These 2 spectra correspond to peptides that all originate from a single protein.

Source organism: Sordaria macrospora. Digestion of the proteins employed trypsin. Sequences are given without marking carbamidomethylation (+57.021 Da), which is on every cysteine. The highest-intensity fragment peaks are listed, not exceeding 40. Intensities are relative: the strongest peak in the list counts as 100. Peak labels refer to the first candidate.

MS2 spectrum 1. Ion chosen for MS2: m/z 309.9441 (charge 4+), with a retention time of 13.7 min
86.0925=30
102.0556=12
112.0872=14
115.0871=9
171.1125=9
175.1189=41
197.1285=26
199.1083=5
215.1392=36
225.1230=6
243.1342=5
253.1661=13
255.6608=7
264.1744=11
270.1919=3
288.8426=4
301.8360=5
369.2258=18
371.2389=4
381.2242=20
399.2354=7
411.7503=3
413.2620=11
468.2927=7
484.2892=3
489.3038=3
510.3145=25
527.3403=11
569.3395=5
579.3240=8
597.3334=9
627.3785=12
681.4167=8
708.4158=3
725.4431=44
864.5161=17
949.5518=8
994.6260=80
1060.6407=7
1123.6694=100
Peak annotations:
175.1189 → y1
527.3403 → y4
264.1744 → y4++
725.4431 → y6
994.6260 → y8
1123.6694 → y9
243.1342 → b2
413.2620 → y3-NH3
510.3145 → y4-NH3
255.6608 → y4-NH3++
708.4158 → y6-NH3
864.5161 → y7-NH3
489.3038 → y8-NH3++
225.1230 → b2-H2O
215.1392 → a2
171.1125 → int PT-CO
197.1285 → int PV
199.1083 → int PT
270.1919 → int IR
381.2242 → int EIR-H2O
399.2354 → int EIR
468.2927 → int IRPT
102.0556 → Imm-E
112.0872 → Imm-R-NH3
Candidate peptides:
  LEIRPTPVRR, probability 99%

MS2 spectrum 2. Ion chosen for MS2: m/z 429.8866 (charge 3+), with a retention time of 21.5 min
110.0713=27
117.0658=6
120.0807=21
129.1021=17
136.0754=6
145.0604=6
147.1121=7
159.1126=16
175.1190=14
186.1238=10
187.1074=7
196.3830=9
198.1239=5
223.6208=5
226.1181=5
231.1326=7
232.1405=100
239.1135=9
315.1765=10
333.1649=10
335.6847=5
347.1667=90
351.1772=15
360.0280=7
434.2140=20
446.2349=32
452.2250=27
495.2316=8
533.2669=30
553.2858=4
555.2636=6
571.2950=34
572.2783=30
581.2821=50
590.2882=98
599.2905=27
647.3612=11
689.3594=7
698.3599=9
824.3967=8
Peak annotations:
175.1190 → y1
232.1405 → y2
347.1667 → y3
446.2349 → y4
223.6208 → y4++
533.2669 → y5
590.2882 → y6
689.3594 → y7
351.1772 → b3
452.2250 → b4
599.2905 → b5
698.3599 → b6
572.2783 → y6-H2O
333.1649 → b3-H2O
434.2140 → b4-H2O
581.2821 → b5-H2O
824.3967 → b8-H2O
186.1238 → a2
571.2950 → a5
117.0658 → int GS-CO
145.0604 → int GS
159.1126 → int SV-CO
187.1074 → int SV
239.1135 → int HT
110.0713 → Imm-H
120.0807 → Imm-F
Candidate peptides:
  NVHTFVGSVDGR, probability 99%

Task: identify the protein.
Uncharacterized protein (SMACR_01970, A0A8S8ZLX3).

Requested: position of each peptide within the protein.
LEIRPTPVRR (147-156), NVHTFVGSVDGR (571-582).

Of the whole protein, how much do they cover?
Sequence coverage: 22/633 residues, 3%.